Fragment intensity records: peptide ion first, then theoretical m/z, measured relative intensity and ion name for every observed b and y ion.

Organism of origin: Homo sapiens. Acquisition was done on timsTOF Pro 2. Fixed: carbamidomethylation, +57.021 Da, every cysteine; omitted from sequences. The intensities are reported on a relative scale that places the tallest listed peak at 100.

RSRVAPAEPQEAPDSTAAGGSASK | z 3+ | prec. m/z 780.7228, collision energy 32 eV
-----
1119.528/61 = y13,
1048.491/9 = y12,
951.438/70 = y11,
882.437/67 = b17++,
836.411/63 = y10,
646.839/78 = b12++,
434.243/100 = b8++
-----

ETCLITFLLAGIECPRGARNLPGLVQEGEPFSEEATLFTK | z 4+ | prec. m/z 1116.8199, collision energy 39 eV
-----
1621.796/40 = b14,
1598.318/33 = b29++,
1584.743/25 = y14,
1505.286/25 = b27++,
1461.766/11 = b13,
1455.700/16 = y13,
1440.765/19 = b26++,
1398.679/24 = y12,
1376.735/33 = b25++,
1332.723/29 = b12,
1327.201/36 = b24++,
1270.659/21 = b23++,
1269.636/56 = y11,
1231.632/30 = y22++,
1219.639/13 = b11,
1172.583/36 = y10,
1162.618/20 = b10,
1096.560/35 = y20++,
1091.581/39 = b9,
1025.515/10 = y9,
1002.008/46 = b18++,
978.496/87 = b8,
966.490/24 = b17++,
938.483/27 = y8,
937.979/31 = b16++,
906.439/51 = y16++,
865.412/38 = b7,
856.904/27 = y15++,
809.440/32 = y7,
792.875/35 = y14++,
728.354/100 = y13++,
718.344/46 = b6,
699.843/34 = y12++,
680.398/44 = y6,
635.322/73 = y11++,
617.296/100 = b5,
609.361/27 = y5,
504.212/70 = b4,
395.229/29 = y3,
391.128/30 = b3,
248.160/29 = y2
-----

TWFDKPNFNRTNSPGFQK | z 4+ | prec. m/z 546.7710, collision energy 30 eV
-----
1295.649/17 = y11,
1034.538/24 = y9,
1019.482/25 = b17++,
948.971/25 = y16++,
889.420/36 = b7,
881.918/20 = b15++,
875.437/38 = y15++,
817.924/26 = y14++,
804.881/24 = b13++,
753.876/100 = y13++,
705.350/42 = y12++,
678.325/32 = b5,
663.346/25 = y6,
648.328/35 = y11++,
576.314/34 = y5,
479.261/18 = y4,
422.240/25 = y3,
288.134/22 = b2,
275.171/34 = y2
-----

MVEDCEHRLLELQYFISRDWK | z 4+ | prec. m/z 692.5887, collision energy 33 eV
-----
1484.753/17 = y11,
1355.711/16 = y10,
1242.627/4 = y9,
1114.568/59 = y8,
1067.066/21 = y16++,
1038.998/26 = b16++,
1002.544/17 = y15++,
982.456/4 = b15++,
951.505/31 = y7,
908.921/33 = b14++,
855.964/44 = y13++,
827.390/15 = b13++,
804.436/42 = y6,
799.422/24 = y12++,
706.818/37 = b11++,
691.352/31 = y5,
678.359/51 = y10++,
621.817/48 = y9++,
585.755/64 = b9++,
557.788/40 = y8++,
360.159/42 = b3,
333.192/100 = y2,
231.116/39 = b2
-----

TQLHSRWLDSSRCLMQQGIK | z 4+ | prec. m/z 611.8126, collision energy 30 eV
-----
1093.023/48 = b18++,
1000.483/38 = b16++,
982.993/57 = y16++,
977.491/22 = y8,
936.454/36 = b15++,
909.469/46 = b7,
870.934/53 = b14++,
861.427/37 = y14++,
768.387/62 = y13++,
734.376/97 = b12++,
711.845/41 = y12++,
704.376/21 = y6,
656.326/61 = b11++,
654.332/93 = y11++,
612.810/41 = b10++,
610.816/61 = y10++,
573.336/28 = y5,
569.294/50 = b9++,
567.300/100 = y9++,
511.780/48 = b8++,
480.257/24 = b4,
455.238/4 = b7++,
445.277/48 = y4,
362.198/54 = b6++,
343.198/56 = b3,
317.218/21 = y3,
230.114/52 = b2
-----

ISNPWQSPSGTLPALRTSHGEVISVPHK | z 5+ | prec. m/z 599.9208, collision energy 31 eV
-----
1043.574/41 = y20++,
1000.058/62 = y19++,
997.474/47 = b9,
965.541/30 = y9,
864.481/44 = y16++,
726.357/63 = b6,
598.298/72 = b5,
595.320/86 = y11++,
567.325/30 = y5,
551.804/100 = y10++,
412.219/52 = b4,
315.166/56 = b3
-----

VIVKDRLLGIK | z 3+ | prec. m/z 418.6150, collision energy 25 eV
-----
1041.678/47 = y9,
994.641/40 = b9,
942.609/36 = y8,
814.515/68 = y7,
699.488/60 = y6,
577.885/90 = y10++,
554.366/66 = b10++,
543.386/63 = y5,
521.343/97 = y9++,
471.808/7 = y8++,
412.771/100 = b7++,
407.761/71 = y7++
-----

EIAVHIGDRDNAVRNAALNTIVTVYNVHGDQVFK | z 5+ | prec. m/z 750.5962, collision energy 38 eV
-----
1406.706/44 = y12,
1206.590/52 = y10,
1066.054/68 = b20++,
958.508/48 = b18++,
929.484/54 = y8,
917.478/69 = y16++,
860.457/98 = y15++,
835.431/32 = b8,
830.929/65 = b15++,
830.416/67 = y7,
753.391/76 = y13++,
703.857/40 = y12++,
693.357/26 = y6,
653.333/45 = y11++,
636.335/44 = y5,
603.799/70 = y10++,
553.783/92 = b10++,
550.298/46 = b5,
522.267/96 = y9++,
521.308/31 = y4,
465.246/79 = y8++,
415.711/91 = y7++,
393.250/100 = y3,
314.171/43 = b3,
294.181/78 = y2,
243.134/73 = b2
-----

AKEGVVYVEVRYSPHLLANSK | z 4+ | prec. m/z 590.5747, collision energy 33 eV
-----
1384.770/54 = y12,
1063.573/55 = b19++,
987.544/92 = y17++,
966.537/61 = y9,
938.010/77 = y16++,
914.491/43 = b16++,
888.476/10 = y15++,
879.505/53 = y8,
857.949/85 = b15++,
806.944/54 = y14++,
757.410/56 = y13++,
747.404/74 = b7,
697.377/69 = b12++,
692.888/72 = y12++,
645.393/45 = y6,
643.354/100 = y11++,
532.309/91 = y5,
485.272/85 = b5,
419.225/87 = y4,
391.730/79 = y7++,
374.205/8 = b7++,
348.188/50 = y3,
329.182/76 = b3
-----

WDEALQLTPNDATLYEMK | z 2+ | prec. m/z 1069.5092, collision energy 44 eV
-----
1395.682/79 = y12,
1283.590/16 = b11,
1282.598/46 = y11,
1181.551/32 = y10,
957.468/100 = b8,
856.420/56 = b7,
784.391/68 = y6,
743.336/75 = b6,
683.343/47 = y5,
615.277/58 = b5,
570.259/86 = y4,
502.193/79 = b4,
431.156/51 = b3,
407.196/85 = y3
-----

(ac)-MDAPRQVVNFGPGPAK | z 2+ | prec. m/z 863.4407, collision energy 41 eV
-----
1257.604/48 = b11,
1200.583/42 = b10,
939.472/46 = b8,
840.403/44 = b7,
787.410/97 = y8,
673.367/100 = y7,
613.276/47 = b5,
526.298/88 = y6
-----

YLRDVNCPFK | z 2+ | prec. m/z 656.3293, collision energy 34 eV
-----
1165.546/29 = b9,
1018.477/53 = b8,
921.425/70 = b7,
879.403/18 = y7,
764.376/15 = y6,
761.394/69 = b6,
665.308/52 = y5,
647.351/100 = b5,
551.265/73 = y4,
548.283/43 = b4,
433.256/56 = b3,
391.234/75 = y3,
294.181/50 = y2
-----